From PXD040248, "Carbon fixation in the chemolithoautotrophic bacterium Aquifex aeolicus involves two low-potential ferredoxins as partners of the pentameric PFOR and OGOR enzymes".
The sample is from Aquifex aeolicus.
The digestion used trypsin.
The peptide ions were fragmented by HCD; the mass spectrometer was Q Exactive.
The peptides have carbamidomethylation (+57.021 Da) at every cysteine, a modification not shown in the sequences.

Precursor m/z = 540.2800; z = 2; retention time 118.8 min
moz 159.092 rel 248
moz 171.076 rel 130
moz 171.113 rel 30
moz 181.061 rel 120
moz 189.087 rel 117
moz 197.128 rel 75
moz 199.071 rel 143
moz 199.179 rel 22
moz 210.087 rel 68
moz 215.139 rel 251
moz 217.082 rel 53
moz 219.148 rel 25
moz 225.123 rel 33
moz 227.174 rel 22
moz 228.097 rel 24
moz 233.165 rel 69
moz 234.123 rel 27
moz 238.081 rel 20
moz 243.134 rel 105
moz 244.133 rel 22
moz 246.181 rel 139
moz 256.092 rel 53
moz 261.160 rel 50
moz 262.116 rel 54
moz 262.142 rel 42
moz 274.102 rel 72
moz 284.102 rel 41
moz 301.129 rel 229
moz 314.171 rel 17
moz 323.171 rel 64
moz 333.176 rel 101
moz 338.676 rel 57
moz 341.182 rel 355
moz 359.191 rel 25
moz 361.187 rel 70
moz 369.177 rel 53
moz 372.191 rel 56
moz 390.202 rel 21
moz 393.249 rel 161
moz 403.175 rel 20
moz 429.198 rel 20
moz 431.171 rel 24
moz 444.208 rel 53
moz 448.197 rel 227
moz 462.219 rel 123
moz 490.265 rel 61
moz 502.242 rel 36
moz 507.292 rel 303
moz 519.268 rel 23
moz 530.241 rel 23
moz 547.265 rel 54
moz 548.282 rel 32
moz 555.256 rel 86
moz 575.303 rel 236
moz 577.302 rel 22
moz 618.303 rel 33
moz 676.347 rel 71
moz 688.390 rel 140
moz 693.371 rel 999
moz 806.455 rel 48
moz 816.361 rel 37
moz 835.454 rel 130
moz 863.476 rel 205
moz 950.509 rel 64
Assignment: ESGIWNFVK
Estimated probability: 0.99
Not ruled out: n/a
Molecular formula: C51H74N12O14; Calculated mass: 1078.5447 Da; Error: +0.6 ppm; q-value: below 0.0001; Protein match: Uncharacterized lipoprotein aq_1262 (aq_1262, O67301); Order taken from the database: V8-K9
Ion assignments: [(159.092, "W immonium"), (171.113, "internal GI"), (189.087, "a2"), (199.071, "b2-H2O"), (217.082, "b2"), (234.123, "internal NF-CO"), (246.181, "y2"), (256.092, "b3-H2O"), (262.116, "internal NF"), (274.102, "b3"), (301.129, "internal WN"), (338.676, "y5-NH3++"), (361.187, "internal NFV"), (369.177, "b4-H2O"), (393.249, "y3"), (448.197, "internal WNF"), (490.265, "y4-NH3"), (507.292, "y4"), (547.265, "internal WNFV"), (555.256, "b5-H2O"), (676.347, "y5-NH3"), (693.371, "y5"), (806.455, "y6"), (816.361, "b7-H2O"), (863.476, "y7"), (950.509, "y8")]
Apparently also in the isolation window: ELFLLEADK, 2+, precursor 539.30. Ions: b2 243.134, y3 333.176, b3 390.202, y4 462.219, y5 575.303, y6 688.390, y7 835.454